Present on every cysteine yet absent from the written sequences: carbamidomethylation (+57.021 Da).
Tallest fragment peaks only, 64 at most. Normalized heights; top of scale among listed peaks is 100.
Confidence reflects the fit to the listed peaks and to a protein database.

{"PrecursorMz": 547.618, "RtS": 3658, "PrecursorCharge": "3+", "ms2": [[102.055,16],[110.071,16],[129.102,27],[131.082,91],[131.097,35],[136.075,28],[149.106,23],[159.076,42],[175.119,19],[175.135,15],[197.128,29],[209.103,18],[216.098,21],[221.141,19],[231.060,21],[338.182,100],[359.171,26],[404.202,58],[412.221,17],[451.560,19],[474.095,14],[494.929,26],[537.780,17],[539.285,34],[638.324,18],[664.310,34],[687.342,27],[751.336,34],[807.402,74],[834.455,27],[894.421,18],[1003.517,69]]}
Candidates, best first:
1. SALGTHAPVPEKDYR, 90%
Modified residues: none
Share of listed intensity explained: 64%
Bonds covered: 6 of 14
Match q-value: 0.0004
Taxon: Physcomitrium patens
Measured neutral mass: 1639.832 Da
Residues whose order the peaks leave open: S1-A2, L3-H6, P8-V9, P10-D13
Explained peaks:
| m/z | ion |
|---|---|
| 175.119 | y1+ +R |
| 338.182 | y2+ +Y |
| 807.402 | y6+ |
| 404.202 | y6++ |
| 1003.517 | y8+ +PV |
| 537.780 | y9++ +A |
| 494.929 | y13+++ |
| 159.076 | b2+ +SA |
| 638.324 | b7+ |
| 834.455 | b9+ +PV |
| 412.221 | b5-H2O+ |
| 131.082 | a2+ |
| 197.128 | internal PV |
| 209.103 | internal HA |
| 102.055 | immonium E |
| 110.071 | immonium H |
| 136.075 | immonium Y |

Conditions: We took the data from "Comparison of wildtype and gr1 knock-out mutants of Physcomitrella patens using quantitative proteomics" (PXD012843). Source organism: Physcomitrium patens. Experimental condition: material: protonema; treatment: low light; mixed genotypes: wild type background (plastid roGFP2 sensor line) and gr1 knockout. enzyme=trypsin. Note that the data were acquired on Q Exactive with HCD fragmentation.